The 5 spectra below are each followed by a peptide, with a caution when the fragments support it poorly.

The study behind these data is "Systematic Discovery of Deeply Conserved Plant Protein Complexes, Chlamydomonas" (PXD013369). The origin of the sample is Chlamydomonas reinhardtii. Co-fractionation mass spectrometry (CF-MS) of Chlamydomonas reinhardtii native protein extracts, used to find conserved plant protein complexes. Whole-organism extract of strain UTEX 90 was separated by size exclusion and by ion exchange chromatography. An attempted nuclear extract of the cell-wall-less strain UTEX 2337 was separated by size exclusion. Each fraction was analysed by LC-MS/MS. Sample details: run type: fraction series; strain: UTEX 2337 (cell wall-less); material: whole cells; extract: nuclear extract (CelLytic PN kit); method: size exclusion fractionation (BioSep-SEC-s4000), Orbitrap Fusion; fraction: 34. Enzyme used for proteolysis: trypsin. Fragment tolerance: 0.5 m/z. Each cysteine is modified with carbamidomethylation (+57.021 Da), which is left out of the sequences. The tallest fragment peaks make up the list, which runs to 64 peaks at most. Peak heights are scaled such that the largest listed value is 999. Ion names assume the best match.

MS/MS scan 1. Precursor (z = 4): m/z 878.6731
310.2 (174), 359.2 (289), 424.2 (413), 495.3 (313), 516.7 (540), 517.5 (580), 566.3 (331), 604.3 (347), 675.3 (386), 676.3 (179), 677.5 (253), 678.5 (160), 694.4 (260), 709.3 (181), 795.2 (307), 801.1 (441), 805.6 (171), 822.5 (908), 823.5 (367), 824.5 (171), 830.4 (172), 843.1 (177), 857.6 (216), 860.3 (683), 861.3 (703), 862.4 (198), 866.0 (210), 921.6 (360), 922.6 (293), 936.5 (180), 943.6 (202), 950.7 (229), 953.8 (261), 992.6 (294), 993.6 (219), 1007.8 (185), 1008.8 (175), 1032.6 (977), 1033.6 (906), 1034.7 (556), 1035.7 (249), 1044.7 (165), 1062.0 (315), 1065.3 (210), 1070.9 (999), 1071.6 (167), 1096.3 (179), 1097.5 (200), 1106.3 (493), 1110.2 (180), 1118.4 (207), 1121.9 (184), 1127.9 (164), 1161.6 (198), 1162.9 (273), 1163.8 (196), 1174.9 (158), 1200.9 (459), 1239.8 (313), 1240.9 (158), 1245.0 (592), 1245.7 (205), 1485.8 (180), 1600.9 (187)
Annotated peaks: y3 +PSR (359.2); y5 +NM (604.3); y6 +A (675.3); y7 +F (822.5); y9 +PI (1032.6); y9^2 (516.7); y10 +E (1161.6); y12^2 +LL (694.4); y17^2 (950.7); y20^2 +LDN[Deamidated] (1121.9); b7 (709.3); b10 +GIL (992.6); b20^2 (1062.0); b23^2 +LLE (1239.8); y6 M+1 (676.3); y7 M+1 (823.5); b10 M+1 (993.6)
Match: GGCFSVTGILFQLDN[Deamidated]GPDNELLEPIFANMPSR at M+2
Reliability: tentative, 55%
Other candidates: GGCFSVTGILFQLDNGPDN[Deamidated]ELLEPIFANMPSR at M+2 (speculative, 25%); GGCFSVTGILFQLDNGPDNELLEPIFANMPSR at M+3 (speculative, 5%)
A deamidated peptide is hard to tell from a heavier isotope of the unmodified one.
Neutral mass: 3510.663 Da (M+2 peak)

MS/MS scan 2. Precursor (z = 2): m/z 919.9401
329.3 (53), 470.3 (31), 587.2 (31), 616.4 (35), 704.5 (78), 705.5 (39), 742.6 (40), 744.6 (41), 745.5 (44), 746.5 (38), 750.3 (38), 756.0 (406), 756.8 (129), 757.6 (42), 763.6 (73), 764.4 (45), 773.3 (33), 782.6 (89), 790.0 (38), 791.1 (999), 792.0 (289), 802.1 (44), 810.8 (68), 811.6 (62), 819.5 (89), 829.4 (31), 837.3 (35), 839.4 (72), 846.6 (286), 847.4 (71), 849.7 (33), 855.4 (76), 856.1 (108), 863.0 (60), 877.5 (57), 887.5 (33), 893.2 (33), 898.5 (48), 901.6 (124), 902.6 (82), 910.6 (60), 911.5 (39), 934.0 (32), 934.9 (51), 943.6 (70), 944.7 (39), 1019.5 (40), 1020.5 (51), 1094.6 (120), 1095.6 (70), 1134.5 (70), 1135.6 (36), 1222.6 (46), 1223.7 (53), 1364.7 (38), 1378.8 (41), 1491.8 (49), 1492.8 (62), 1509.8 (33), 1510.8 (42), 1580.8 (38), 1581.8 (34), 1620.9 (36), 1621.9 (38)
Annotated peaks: y6 (704.5); y7 +D (819.5); y9 +CD (1094.6); y10 +K (1222.6); y12^2 +NF (742.6); y13 +P (1580.8); y13^2 (791.1); b5 (616.4); b6 +K (744.6); b8 +CD (1019.5); b9 +D (1134.5); b11 +MI (1378.8); b12 +I (1491.8); b13 +E (1620.9); y3-H2O (329.3); b7-NH3 (887.5); b14^2 or y14-H2O^2 (846.6); precursor-H2O^2 (910.6); y6 M+1 (705.5); y9 M+1 (1095.6); b9 M+1 (1135.6); y13 M+1 (1581.8); b13 M+1 (1621.9)
Match: KEPNFKCDDMIIEAK at M+1
Reliability: firm, 99%
PTMs: only the fixed ones | Neutral mass: 1837.866 Da (M+1 peak) | Order not fixed by the main ion series: K1-E2, N4-F5, C7-D8, M10-I11, A14-K15

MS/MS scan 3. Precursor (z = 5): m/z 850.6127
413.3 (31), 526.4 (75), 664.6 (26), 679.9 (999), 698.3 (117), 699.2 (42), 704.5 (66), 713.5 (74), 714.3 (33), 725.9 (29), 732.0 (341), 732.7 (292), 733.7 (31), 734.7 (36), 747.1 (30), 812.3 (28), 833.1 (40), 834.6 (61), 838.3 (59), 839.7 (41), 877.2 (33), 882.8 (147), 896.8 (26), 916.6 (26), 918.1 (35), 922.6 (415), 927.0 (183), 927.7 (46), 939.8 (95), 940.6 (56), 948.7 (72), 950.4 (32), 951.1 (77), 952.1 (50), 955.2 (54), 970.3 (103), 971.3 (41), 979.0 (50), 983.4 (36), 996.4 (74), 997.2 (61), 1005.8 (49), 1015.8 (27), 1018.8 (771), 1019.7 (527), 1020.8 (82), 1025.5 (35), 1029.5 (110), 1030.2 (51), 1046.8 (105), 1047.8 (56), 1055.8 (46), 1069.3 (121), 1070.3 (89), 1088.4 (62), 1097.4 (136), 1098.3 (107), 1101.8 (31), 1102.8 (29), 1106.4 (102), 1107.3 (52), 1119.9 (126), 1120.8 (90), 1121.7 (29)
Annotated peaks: y16^2 (970.3); y17^2 +P (1018.8); y18^2 +T (1069.3); y19^2 +T (1119.9); b4 (413.3); b5 +L (526.4); b12^2 (679.9); b20^2 (1106.4); b20-H2O^2 or b20-NH3^2 (1097.4)
Match: LGELLPSDRDYVTYEGSLTTPPCSEGLLWHVMTQPQR at M+3
Reliability: fair, 75%
Other candidates: LGELLPSDRDYVTYEGSLTTPPCSEGLLWHVMTQPQ[Deamidated]R at M+2 (speculative, 5%); LGELLPSDRDYVTYEGSLTTPPCSEGLLWHVMTQ[Deamidated]PQR at M+2 (speculative, 5%)
A deamidated peptide is hard to tell from a heavier isotope of the unmodified one.
Neutral mass: 4248.027 Da (M+3 peak)

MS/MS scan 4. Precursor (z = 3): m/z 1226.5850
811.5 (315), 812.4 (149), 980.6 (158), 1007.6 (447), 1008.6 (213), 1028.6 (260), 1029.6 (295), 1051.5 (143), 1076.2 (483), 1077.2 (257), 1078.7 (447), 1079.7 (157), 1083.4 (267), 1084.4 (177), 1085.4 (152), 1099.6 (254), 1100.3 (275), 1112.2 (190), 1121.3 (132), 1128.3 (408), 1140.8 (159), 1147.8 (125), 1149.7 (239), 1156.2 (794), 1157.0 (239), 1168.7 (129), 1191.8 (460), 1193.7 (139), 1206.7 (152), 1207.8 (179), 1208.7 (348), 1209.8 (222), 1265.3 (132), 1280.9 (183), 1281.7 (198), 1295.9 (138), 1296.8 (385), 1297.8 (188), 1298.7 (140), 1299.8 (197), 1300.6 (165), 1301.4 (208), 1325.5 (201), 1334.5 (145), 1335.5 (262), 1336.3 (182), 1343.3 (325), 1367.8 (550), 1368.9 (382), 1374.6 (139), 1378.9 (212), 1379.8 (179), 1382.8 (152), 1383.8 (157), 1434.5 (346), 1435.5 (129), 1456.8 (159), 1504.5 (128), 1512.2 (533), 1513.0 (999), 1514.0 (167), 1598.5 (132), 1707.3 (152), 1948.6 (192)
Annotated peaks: y10 (1028.6); y24^2 (1156.2); y25^2 +A (1191.8); y26^2 +F (1265.3); y30^2 (1434.5); b8 (811.5); b11 +PAV (1078.7); b12 +A (1149.7); b13 +F (1296.8); b14 +A (1367.8); b23^2 (1112.2); b24^2 +G (1140.8); y12-H2O (1208.7); b8 M+1 (812.4); b11 M+1 (1079.7); y12-H2O M+1 (1209.8); b13 M+1 (1297.8); b14 M+1 (1368.9)
Match: RGESGPVQPAVAFAPN[Deamidated]GTAAQNTGGDPTPNCATGPAIK
Reliability: tentative, 40%
Other candidates: RGESGPVQPAVAFAPNGTAAQN[Deamidated]TGGDPTPNCATGPAIK (speculative, 10%); RGESGPVQPAVAFAPNGTAAQNTGGDPTPN[Deamidated]CATGPAIK (speculative, 10%); RGESGPVQPAVAFAPNGTAAQ[Deamidated]NTGGDPTPNCATGPAIK (speculative, 5%)
Same sequence; the site is what is uncertain.
Neutral mass: 3676.733 Da

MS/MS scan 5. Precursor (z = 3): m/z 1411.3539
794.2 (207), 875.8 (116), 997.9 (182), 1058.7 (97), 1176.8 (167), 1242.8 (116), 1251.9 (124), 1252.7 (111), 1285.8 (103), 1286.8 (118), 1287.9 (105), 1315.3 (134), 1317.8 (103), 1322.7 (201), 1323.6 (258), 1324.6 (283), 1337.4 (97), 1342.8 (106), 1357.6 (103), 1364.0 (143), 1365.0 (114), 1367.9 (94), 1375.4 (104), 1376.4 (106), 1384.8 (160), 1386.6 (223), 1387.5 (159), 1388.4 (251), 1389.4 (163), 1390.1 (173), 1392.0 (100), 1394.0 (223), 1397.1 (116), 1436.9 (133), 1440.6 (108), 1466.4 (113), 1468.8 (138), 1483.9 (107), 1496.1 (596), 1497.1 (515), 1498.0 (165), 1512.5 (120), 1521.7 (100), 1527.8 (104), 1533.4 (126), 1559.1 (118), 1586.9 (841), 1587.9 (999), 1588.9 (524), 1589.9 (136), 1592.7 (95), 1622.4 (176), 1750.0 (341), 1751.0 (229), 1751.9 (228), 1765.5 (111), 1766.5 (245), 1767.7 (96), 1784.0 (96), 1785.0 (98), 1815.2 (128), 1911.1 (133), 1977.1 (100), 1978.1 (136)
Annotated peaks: y11 (1058.7); y13 +NI (1285.8); y16 +PGF (1586.9); y16^2 (794.2); y17 +Y (1750.0); y20 +GGL (1977.1); y28^2 (1440.6); y33^2 (1766.5); y34^2 +P (1815.2); b24^2 (1323.6); b29^2 (1587.9); b22-H2O^2 (1176.8); y17 M+1 (1751.0); y20 M+1 (1978.1)
Match: AAN[Deamidated]KFAPFDQDFFLILDMAVGGLYPGFNINDAAIAEGAAR
Reliability: speculative, 25%
Other candidates: AANKFAPFDQ[Deamidated]DFFLILDMAVGGLYPGFNINDAAIAEGAAR (speculative, 15%); AANKFAPFDQDFFLILDMAVGGLYPGFN[Deamidated]INDAAIAEGAAR (speculative, 5%)
Same sequence; the site is what is uncertain.
Neutral mass: 4231.040 Da